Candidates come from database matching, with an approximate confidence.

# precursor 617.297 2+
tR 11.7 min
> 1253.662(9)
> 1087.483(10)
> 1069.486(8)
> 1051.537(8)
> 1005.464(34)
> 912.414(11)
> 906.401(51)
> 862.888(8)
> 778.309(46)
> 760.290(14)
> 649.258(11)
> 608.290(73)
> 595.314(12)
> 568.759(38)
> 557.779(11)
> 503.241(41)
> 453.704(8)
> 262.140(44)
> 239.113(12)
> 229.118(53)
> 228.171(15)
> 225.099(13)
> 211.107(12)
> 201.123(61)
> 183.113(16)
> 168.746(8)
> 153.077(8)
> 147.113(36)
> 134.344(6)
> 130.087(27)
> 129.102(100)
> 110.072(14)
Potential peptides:
1) EVVKEEEEDK (very high, 99%)
Modifications: none
Formula: C51H84N12O23
Share of listed intensity explained: 79%
Protein: Protein Jumonji (JARID2, Q92833)
Observed mass: 1232.579 Da
Order not shown by the fragments: E1-V2
Fragment ions: 129.102 = y1-18, 130.087 = y1-17, 147.113 = y1, 201.123 = a2, 211.107 = b2-18, 228.171 = int(VK), 229.118 = b2, 262.140 = y2, 453.704 = y7^2+, 503.241 = y8^2+, 608.290 = precursor-18^2+, 649.258 = y5, 760.290 = y6-18, 778.309 = y6, 906.401 = y7, 1005.464 = y8, 1069.486 = b9-18, 1087.483 = b9

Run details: The sample is from Homo sapiens. Sample conditions: strain: U2OS; treatment: untreated; time: 0 h; extract: His10-SUMO-2 conjugate purification (denaturing). Protein cleavage by trypsin. Tandem mass spectra were obtained by HCD.